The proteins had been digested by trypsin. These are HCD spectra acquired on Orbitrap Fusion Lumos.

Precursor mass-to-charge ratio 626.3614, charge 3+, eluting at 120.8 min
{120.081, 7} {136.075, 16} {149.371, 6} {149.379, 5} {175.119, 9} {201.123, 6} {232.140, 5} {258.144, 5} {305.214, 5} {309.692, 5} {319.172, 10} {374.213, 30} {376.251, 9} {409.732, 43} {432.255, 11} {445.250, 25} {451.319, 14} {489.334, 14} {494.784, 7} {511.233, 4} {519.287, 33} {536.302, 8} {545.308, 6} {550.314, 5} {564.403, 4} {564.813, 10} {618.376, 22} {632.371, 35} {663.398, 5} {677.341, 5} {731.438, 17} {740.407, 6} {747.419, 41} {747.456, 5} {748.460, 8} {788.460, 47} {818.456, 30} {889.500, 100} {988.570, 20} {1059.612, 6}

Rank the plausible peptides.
{"(tmtpro)-ALEEAAVTGVLSLSGR": "99%"}

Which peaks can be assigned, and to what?
175.119 -> y1; 232.140 -> y2; 319.172 -> y3; 432.255 -> y4; 519.287 -> y5; 632.371 -> y6; 731.438 -> y7; 788.460 -> y8; 1059.612 -> y11; 376.251 -> b1; 489.334 -> b2; 618.376 -> b3; 747.419 -> b4; 818.456 -> b5; 889.500 -> b6; 201.123 -> int VT; 258.144 -> int VTG; 305.214 -> tag ion

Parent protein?
DISP complex protein LRCH3 (LRCH3, Q96II8), residues 52 to 67.